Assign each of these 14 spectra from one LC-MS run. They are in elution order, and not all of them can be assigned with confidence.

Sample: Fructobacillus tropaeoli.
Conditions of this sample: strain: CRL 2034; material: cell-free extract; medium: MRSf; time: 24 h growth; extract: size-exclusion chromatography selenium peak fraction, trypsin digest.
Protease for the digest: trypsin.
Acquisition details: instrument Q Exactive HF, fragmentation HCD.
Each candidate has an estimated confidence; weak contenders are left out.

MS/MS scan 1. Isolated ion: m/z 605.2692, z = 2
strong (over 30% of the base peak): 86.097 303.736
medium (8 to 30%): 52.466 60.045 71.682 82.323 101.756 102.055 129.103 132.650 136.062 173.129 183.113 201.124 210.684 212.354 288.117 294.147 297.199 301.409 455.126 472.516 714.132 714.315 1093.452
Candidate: LSEAEQEEM[Oxidation]K - 60%; alternatively other - 40%
Neutral mass: 1208.524 Da
Ion assignments: 86.097 = immonium L/I, 102.055 = immonium E, 173.129 = a2, 183.113 = b2-H2O, 201.124 = b2, 60.045 = immonium S, 288.117 = SEA internal, 129.103 = y1-H2O, 294.147 = y2

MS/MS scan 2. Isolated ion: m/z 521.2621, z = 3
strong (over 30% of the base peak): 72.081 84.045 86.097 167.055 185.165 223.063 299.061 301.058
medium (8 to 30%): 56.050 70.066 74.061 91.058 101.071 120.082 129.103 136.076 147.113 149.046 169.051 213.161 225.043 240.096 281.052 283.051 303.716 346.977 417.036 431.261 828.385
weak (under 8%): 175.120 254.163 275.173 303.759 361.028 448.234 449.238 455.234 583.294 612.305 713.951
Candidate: RPSNQTGQFDGVQK - 90%
Mods: none
Elemental formula: C65H104N22O23
Protein's organism: Fructobacillus tropaeoli
Neutral mass: 1560.764 Da
Ion assignments: 72.081 = immonium V, 84.045 = immonium Q-NH3, 74.061 = y1(2+), 101.071 = immonium Q, 120.082 = immonium F, 431.261 = y4, 129.103 = y1-H2O, 70.066 = immonium P, 147.113 = y1, 455.234 = b4, 254.163 = b2, 583.294 = b5, 275.173 = y2

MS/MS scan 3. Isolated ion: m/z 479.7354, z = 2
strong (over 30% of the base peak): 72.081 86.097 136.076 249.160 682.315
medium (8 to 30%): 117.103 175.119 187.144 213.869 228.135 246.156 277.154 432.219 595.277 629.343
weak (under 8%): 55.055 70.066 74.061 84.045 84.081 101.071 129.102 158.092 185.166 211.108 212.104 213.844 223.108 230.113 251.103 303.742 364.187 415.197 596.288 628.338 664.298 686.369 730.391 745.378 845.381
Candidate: LYSYGEAR - 99%
Mods: none
Elemental formula: C43H63N11O14
Protein's organism: Fructobacillus tropaeoli
Neutral mass: 957.456 Da
Ion assignments: 136.076 = immonium Y, 86.097 = immonium L/I, 249.160 = a2, 682.315 = y6, 246.156 = y2, 432.219 = y4, 175.119 = y1, 277.154 = b2, 595.277 = y5, 223.108 = YS-CO internal, 251.103 = YS internal, 84.045 = immonium E-H2O, 158.092 = y1-NH3, 364.187 = b3, 845.381 = y7, 415.197 = y4-NH3, 664.298 = y6-H2O

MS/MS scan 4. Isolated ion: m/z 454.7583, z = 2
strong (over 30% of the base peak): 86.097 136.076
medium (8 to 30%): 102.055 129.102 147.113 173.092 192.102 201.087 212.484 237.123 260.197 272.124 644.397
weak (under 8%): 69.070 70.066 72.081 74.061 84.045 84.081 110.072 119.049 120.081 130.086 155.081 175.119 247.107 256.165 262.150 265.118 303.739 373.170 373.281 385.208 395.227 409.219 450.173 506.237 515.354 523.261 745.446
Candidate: YTEAALIK - 99%
Mods: none
Elemental formula: C42H69N9O13
Protein's organism: Fructobacillus tropaeoli
Neutral mass: 907.502 Da
Ion assignments: 136.076 = immonium Y, 86.097 = immonium L/I, 237.123 = a2, 173.092 = EA-CO internal, 147.113 = y1, 129.102 = y1-H2O, 102.055 = immonium E, 272.124 = EAA internal, 260.197 = y2, 201.087 = EA internal, 644.397 = y6, 385.208 = EAAL internal, 84.081 = immonium K-NH3, 84.045 = immonium E-H2O, 515.354 = y5, 130.086 = y1-NH3, 74.061 = immonium T, 247.107 = b2-H2O, 265.118 = b2, 373.170 = TEAA internal, 745.446 = y7, 373.281 = y3, 256.165 = AAL internal

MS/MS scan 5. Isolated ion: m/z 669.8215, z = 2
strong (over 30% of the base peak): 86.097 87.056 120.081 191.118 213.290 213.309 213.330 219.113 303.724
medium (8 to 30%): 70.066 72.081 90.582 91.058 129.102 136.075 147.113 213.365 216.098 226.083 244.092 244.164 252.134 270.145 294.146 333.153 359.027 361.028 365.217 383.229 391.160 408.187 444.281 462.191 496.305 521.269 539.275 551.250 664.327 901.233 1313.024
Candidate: AFNENVIEQM[Oxidation]K - 99%
Mods: oxidation on M10
Elemental formula: C57H91N15O20S
Neutral mass: 1337.628 Da
Ion assignments: 120.081 = immonium F, 191.118 = a2, 86.097 = immonium L/I, 87.056 = immonium N, 219.113 = b2, 294.146 = y2, 129.102 = y1-H2O, 147.113 = y1, 551.250 = y4, 664.327 = y5, 391.160 = FNE internal, 72.081 = immonium V, 333.153 = b3, 462.191 = b4

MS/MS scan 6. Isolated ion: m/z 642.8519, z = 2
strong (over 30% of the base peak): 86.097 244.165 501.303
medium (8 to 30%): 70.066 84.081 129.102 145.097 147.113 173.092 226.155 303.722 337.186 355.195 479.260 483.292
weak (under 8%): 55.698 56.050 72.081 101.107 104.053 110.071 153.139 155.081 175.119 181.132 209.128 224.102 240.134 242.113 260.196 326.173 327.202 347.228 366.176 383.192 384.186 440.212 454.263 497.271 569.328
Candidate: TAIGNMKPLDPK - 90%
Mods: none
Elemental formula: C56H97N15O17S
Protein's organism: Fructobacillus tropaeoli
Neutral mass: 1283.689 Da
Ion assignments: 244.165 = y2, 86.097 = immonium L/I, 129.102 = y1-H2O, 70.066 = immonium P, 84.081 = immonium K-NH3, 173.092 = b2, 147.113 = y1, 226.155 = y2-H2O, 145.097 = a2, 101.107 = immonium K, 569.328 = y5, 454.263 = y4-H2O, 155.081 = b2-H2O, 104.053 = immonium M, 326.173 = PLD internal, 440.212 = b5-NH3

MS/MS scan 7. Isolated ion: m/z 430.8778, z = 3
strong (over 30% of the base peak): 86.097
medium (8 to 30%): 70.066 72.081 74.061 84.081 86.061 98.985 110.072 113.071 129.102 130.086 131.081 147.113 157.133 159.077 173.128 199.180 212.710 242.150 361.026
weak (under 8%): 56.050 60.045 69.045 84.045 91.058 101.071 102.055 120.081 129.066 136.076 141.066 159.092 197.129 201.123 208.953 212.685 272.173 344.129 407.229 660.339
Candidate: GTGALLEHM[Oxidation]MSK - 35%; alternatively GTGALLEHMM[Oxidation]SK - 25%; alternatively other - 40%
Neutral mass: 1289.612 Da
Ion assignments, assuming the first: 86.097 = immonium L/I, 84.081 = immonium K-NH3, 129.102 = y1-H2O, 131.081 = a2, 74.061 = y1(2+), 147.113 = y1, 110.072 = immonium H, 159.077 = b2, 130.086 = y1-NH3, 242.150 = GAL internal, 141.066 = b2-H2O, 84.045 = immonium E-H2O, 102.055 = immonium E, 60.045 = immonium S

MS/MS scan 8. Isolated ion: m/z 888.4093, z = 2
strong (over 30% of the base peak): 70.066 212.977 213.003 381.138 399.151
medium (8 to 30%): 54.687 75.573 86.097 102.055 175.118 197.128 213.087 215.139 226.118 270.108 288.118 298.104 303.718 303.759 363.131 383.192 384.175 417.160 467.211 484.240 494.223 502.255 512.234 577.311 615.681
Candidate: EGETLPQGEEEAM[Oxidation]ALR - 60%; alternatively other - 40%
Neutral mass: 1774.804 Da
Ion assignments: 399.151 = b4-H2O, 70.066 = immonium P, 86.097 = immonium L/I, 417.160 = b4, 175.118 = y1, 512.234 = b5-H2O, 298.104 = b3-H2O, 102.055 = a1, 288.118 = a3, 577.311 = y5

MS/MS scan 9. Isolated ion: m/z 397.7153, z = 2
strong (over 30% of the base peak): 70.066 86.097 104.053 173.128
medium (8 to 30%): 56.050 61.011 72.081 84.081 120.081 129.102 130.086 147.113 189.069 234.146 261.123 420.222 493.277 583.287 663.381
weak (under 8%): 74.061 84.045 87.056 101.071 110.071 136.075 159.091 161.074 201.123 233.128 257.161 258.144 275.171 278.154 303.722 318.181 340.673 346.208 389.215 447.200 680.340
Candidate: AMVFAQK - 95%
Mods: none
Elemental formula: C36H59N9O9S
Protein's organism: Fructobacillus tropaeoli
Neutral mass: 793.416 Da
Ion assignments: 104.053 = immonium M, 72.081 = immonium V, 84.081 = immonium K-NH3, 129.102 = y1-H2O, 147.113 = y1, 120.081 = immonium F, 130.086 = y1-NH3, 493.277 = y4, 346.208 = y3, 258.144 = y2-NH3, 318.181 = VFA internal, 84.045 = immonium Q-NH3, 101.071 = immonium Q, 275.171 = y2, 257.161 = y2-H2O

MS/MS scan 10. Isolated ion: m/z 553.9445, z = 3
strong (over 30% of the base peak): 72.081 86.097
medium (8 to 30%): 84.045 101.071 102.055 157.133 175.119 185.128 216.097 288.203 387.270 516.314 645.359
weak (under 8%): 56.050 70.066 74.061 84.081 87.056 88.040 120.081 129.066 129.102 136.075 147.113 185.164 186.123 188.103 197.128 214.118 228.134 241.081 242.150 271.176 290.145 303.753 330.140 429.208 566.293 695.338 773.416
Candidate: NTNVDTELQEEVIR - 99%
Mods: none
Elemental formula: C68H114N20O28
Protein's organism: Fructobacillus tropaeoli
Neutral mass: 1658.812 Da
Ion assignments: 86.097 = immonium L/I, 72.081 = immonium V, 84.045 = immonium E-H2O, 102.055 = immonium E, 101.071 = immonium Q, 175.119 = y1, 645.359 = y5, 216.097 = b2, 516.314 = y4, 387.270 = y3, 288.203 = y2, 87.056 = a1, 429.208 = b4, 88.040 = immonium D, 74.061 = immonium T, 186.123 = NV-CO internal, 242.150 = LQ internal, 188.103 = a2, 773.416 = y6, 330.140 = b3, 271.176 = y2-NH3, 214.118 = NV internal

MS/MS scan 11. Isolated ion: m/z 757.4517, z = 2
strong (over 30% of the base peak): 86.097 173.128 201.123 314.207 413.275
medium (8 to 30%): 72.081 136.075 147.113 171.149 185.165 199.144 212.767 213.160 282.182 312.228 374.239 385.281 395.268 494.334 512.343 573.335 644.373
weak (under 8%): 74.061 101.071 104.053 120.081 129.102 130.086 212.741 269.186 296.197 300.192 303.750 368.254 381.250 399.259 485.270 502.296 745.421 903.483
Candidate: TVLVVVGTTAAQNIK - 99%
Mods: none
Elemental formula: C67H120N18O21
Neutral mass: 1512.889 Da
Ion assignments: 314.207 = b3, 201.123 = b2, 413.275 = b4, 173.128 = a2, 86.097 = immonium L/I, 213.160 = VL internal, 72.081 = immonium V, 185.165 = VL-CO internal, 395.268 = b4-H2O, 494.334 = b5-H2O, 312.228 = VLV internal, 512.343 = b5, 385.281 = a4, 147.113 = y1, 374.239 = y3, 573.335 = y5, 171.149 = VV-CO internal, 199.144 = VV internal, 644.373 = y6, 502.296 = y4, 130.086 = y1-NH3, 129.102 = y1-H2O, 101.071 = immonium Q, 74.061 = a1, 296.197 = b3-H2O, 745.421 = y7, 903.483 = y9, 485.270 = y4-NH3

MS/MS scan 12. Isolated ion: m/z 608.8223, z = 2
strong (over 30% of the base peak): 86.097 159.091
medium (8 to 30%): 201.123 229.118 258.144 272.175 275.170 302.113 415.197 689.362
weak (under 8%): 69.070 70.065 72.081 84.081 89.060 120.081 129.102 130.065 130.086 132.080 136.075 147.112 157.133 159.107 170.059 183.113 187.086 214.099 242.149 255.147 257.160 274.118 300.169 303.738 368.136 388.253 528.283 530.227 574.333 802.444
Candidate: IDWIDWIQK - 99%
Mods: none
Elemental formula: C59H85N13O15
Protein's organism: Fructobacillus tropaeoli
Neutral mass: 1215.630 Da
Ion assignments: 86.097 = immonium L/I, 159.091 = immonium W, 415.197 = b3, 302.113 = DW internal, 201.123 = a2, 229.118 = b2, 258.144 = y2-NH3, 272.175 = WI-CO internal, 689.362 = y5, 275.170 = y2, 388.253 = y3, 147.112 = y1, 129.102 = y1-H2O, 574.333 = y4, 257.160 = y2-H2O, 84.081 = immonium K-NH3, 274.118 = DW-CO internal, 130.086 = y1-NH3, 300.169 = WI internal, 242.149 = IQ internal, 530.227 = DWID internal, 802.444 = y6, 528.283 = b4

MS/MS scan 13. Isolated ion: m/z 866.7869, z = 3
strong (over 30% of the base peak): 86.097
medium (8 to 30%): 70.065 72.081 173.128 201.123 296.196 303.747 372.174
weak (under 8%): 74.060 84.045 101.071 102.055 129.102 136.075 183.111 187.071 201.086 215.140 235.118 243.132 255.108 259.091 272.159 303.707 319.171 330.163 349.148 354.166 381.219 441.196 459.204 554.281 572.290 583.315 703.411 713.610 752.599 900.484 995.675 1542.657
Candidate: ISIEELAEYGQSIPHEVLTGIGSR - 60%; alternatively other - 40%
Neutral mass: 2597.339 Da
Ion assignments: 86.097 = immonium L/I, 201.123 = b2, 296.196 = b3-H2O, 70.065 = immonium P, 173.128 = a2, 72.081 = immonium V, 372.174 = IEE internal, 243.132 = IE internal, 259.091 = EE internal, 319.171 = y3, 136.075 = immonium Y, 330.163 = SIE internal, 84.045 = immonium E-H2O, 572.290 = b5, 459.204 = SIEE internal, 101.071 = immonium Q, 354.166 = IEE-H2O internal, 583.315 = y11(2+), 235.118 = PH internal, 703.411 = y7, 215.140 = LT internal, 272.159 = LTG internal, 102.055 = immonium E, 349.148 = YGQ internal, 201.086 = AE internal, 554.281 = b5-H2O, 74.060 = immonium T, 183.111 = b2-H2O

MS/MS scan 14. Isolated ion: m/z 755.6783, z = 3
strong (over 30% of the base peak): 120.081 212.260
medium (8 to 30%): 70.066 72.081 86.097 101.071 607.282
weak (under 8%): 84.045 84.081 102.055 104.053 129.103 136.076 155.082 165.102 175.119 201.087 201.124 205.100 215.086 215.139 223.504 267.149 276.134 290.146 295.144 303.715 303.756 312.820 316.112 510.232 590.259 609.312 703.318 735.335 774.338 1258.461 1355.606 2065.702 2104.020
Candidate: MTLEDLAEADFFFQPGYDR - 90%
Mods: none
Elemental formula: C103H145N23O33S
Neutral mass: 2264.013 Da
Ion assignments: 120.081 = immonium F, 607.282 = y5, 86.097 = immonium L/I, 70.066 = immonium P, 101.071 = immonium Q, 175.119 = y1, 510.232 = y4, 84.045 = immonium E-H2O, 102.055 = immonium E, 276.134 = FQ internal, 136.076 = immonium Y, 201.087 = AE internal, 290.146 = y2, 590.259 = b5, 155.082 = PG internal, 735.335 = y6, 215.086 = b2-H2O, 295.144 = y5-H2O(2+), 215.139 = TL internal, 316.112 = EAD internal, 104.053 = immonium M, 205.100 = a2